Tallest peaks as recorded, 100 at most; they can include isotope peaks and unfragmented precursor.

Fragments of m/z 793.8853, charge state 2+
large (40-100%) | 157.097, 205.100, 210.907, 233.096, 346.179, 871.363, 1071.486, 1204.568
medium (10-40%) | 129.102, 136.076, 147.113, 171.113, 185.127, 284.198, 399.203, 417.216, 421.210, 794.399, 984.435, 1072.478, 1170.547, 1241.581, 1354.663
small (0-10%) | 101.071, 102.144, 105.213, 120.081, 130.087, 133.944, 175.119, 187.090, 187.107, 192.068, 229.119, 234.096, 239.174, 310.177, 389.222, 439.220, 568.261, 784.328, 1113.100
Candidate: TMLAVSLSSEEEYK - 0.99
Share of listed intensity explained: 70% | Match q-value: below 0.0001 | Source protein: Ornithine aminotransferase (rocD, P38021) | Protein positions: 148-161 | Order not shown by the fragments: T1-M2, S9-E10
Fragment ions: 147.113 (y1+), 310.177 (y2+), 439.220 (y3+), 568.261 (y4+), 784.328 (y6+), 871.363 (y7+), 984.435 (y8+), 1071.486 (y9+), 1170.547 (y10+), 1241.581 (y11+), 1354.663 (y12+), 233.096 (b2+), 346.179 (b3+), 417.216 (b4+), 129.102 (y1-H2O+), 130.087 (y1-NH3+), 421.210 (y3-H2O+), 399.203 (b4-H2O+), 205.100 (a2+), 389.222 (a4+), 171.113 (internal AV), 185.127 (internal LA), 187.107 (internal VS), 284.198 (internal LAV), 136.076 (imm. Y), 234.096 (b2+ isotope)

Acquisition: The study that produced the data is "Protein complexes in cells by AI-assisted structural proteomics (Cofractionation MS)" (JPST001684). The sample material stems from Bacillus subtilis subsp. subtilis str. 168. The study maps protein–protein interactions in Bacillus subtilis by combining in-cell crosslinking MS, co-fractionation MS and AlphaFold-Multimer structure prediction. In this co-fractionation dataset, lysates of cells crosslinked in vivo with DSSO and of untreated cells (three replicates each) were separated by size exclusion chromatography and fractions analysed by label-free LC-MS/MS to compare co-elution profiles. Recorded for this sample: strain: 168. Digestion of the proteins employed trypsin. Instrument = Q Exactive.